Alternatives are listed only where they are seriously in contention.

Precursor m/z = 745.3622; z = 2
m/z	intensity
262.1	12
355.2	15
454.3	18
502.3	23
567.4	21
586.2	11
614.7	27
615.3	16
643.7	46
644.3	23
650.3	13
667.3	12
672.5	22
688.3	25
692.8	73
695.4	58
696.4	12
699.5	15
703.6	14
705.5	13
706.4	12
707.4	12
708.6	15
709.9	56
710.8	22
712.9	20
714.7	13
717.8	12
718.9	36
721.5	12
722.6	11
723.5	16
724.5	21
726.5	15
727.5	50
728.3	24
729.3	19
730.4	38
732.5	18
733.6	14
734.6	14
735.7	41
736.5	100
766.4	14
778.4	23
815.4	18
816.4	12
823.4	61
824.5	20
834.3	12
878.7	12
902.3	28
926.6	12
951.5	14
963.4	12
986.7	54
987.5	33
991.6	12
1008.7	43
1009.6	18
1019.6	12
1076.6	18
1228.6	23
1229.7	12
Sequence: (+57.02)-GFGYGQGAGALVHAQ
Match confidence: 25%
Lower-ranked matches: something else, probability 75%
Measured neutral mass: 1488.710 Da
Peak identities: b_2 262.1; y_3 355.2; y_4 454.3; y_5 567.4; b_6-17 650.3; b_6 667.3; y_7 695.4; y_7 M+1 696.4; b_7 724.5; p-18^2 736.5; y_8 766.4; b_8-17 778.4; y_9 823.4; y_9 M+1 824.5; b_9-18 834.3; y_10 951.5; y_11 1008.7; y_11 M+1 1009.6; b_11-17 1019.6; y_13 1228.6; y_13 M+1 1229.7

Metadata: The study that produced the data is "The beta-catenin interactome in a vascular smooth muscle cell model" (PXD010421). Species of origin: Rattus norvegicus. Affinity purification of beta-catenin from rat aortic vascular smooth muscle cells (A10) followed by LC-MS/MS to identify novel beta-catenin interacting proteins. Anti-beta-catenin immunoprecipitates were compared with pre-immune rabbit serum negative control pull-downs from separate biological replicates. Recorded for this sample: strain: A10 (ATCC CRL-1476); material: aortic vascular smooth muscle cells; medium: high glucose DMEM with 10% fetal bovine serum; treatment: rabbit serum control pull-down; extract: immunoprecipitate eluate. Proteins were subjected to digestion with trypsin. Spectra from LTQ Orbitrap Elite, fragmentation method CID. Expect fragment mass errors of up to 0.5 m/z.